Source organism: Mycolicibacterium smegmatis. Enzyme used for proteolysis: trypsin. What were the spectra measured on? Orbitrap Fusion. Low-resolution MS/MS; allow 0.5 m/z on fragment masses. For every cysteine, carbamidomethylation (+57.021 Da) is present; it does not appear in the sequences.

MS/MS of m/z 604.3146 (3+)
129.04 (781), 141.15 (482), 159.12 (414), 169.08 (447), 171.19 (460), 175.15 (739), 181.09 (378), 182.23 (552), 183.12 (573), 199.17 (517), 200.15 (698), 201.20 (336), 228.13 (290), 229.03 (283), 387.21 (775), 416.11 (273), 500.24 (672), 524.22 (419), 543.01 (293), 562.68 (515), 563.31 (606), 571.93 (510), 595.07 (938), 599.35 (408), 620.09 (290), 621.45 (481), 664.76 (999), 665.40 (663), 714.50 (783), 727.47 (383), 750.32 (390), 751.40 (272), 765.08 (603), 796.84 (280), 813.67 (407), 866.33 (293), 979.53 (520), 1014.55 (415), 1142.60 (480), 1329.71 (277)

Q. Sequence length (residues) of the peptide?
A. 17 residues.

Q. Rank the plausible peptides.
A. ANPTVSVQDGDKVLPDR (prob. 99%)

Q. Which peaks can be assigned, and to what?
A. b2-NH3 at 169.08, y1 at 175.15, y3 at 387.21, y4 at 500.24, b11++ at 543.01, y10++ at 571.93, y5 at 599.35, y11++ at 621.45, y12++ at 664.76, y13++ at 714.50, y6 at 727.47, y14++ at 765.08, y15++ at 813.67, y9 at 1014.55, y10 at 1142.60

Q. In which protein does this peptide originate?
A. Nitroreductase (MSMEG_2027, A0QU01), residues 83 to 99.

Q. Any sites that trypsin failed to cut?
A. 1, C-terminal to K12.

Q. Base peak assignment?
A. m/z 664.76 is assigned as y12++, that is, the last 12 residues (SVQDGDKVLPDR), charge 2+.